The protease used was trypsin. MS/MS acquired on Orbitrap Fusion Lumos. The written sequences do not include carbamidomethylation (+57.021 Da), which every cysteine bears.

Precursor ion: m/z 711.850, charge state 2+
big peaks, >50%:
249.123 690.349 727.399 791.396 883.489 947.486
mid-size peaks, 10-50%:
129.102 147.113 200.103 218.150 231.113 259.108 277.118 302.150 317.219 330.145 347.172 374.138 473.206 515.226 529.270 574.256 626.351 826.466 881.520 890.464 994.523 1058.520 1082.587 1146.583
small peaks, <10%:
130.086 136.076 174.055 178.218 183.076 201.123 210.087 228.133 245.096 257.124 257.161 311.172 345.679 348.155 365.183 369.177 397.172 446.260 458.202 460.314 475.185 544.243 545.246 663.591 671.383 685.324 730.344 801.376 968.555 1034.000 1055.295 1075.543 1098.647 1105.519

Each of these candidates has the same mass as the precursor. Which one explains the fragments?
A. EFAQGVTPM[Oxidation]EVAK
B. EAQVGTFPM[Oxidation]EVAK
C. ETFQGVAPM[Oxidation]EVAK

Best fit: A

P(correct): 99%
Fragment annotation:
947.49 y9
791.40 y7
690.35 y6
249.12 a2
883.49 y9-CH4SO
727.40 y7-CH4SO
626.35 y6-CH4SO
277.12 b2
330.15 b3-H2O
200.10 int AQ
515.23 b5-H2O
1058.52 y10-NH3
890.46 y8
529.27 y10-H2O^2
347.17 int FAQ
259.11 b2-H2O
473.21 int PM[Oxidation]EV
374.14 int PM[Oxidation]E
1146.58 y11
1082.59 y11-CH4SO
129.10 y1-H2O
147.11 y1
826.47 y8-CH4SO
218.15 y2
317.22 y3
257.12 int AQG
475.19 int TPM[Oxidation]E
458.20 b4-H2O
1075.54 y10
348.16 b3
245.10 int PM[Oxidation]
446.26 y4
345.68 y6^2
130.09 y1-NH3
544.24 int PM[Oxidation]EVA
201.12 y2-NH3